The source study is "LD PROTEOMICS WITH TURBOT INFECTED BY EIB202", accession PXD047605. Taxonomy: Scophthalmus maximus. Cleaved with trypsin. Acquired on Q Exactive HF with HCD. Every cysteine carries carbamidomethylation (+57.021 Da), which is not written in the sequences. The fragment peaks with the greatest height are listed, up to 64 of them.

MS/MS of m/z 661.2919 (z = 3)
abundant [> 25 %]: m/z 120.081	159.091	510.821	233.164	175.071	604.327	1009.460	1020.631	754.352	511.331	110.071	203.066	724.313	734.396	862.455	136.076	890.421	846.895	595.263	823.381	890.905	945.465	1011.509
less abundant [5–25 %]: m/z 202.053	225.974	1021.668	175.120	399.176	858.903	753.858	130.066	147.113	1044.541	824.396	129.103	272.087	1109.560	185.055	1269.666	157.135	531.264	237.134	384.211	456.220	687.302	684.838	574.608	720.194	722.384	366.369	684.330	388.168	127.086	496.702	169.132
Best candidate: DSSWNFHVWVESWM[+15.9949]R [near certain, 99%]
Molecular formula: C91H120N24O25S | Theoretical neutral mass: 1980.8577 Da | Precursor error: -1.9 ppm | Matched intensity: 42% | Backbone bonds with an ion: 8 of 14 | Residues the ladder does not order: D1-S2, N5-V8, S12-M14
Peak annotations: F immonium at 120.081 | W immonium at 159.091 | a2 at 175.071 | y7 at 1009.460 | H immonium at 110.071 | b2 at 203.066 | y5 at 724.313 | y13^2+ at 890.421 | y12^2+ at 846.895 | y4 at 595.263 | y6 at 823.381 | y7-CH4SO at 945.465 | y1 at 175.120 | internal NFH at 399.176 | y11^2+ at 753.858 | b3-H2O at 272.087 | b2-H2O at 185.055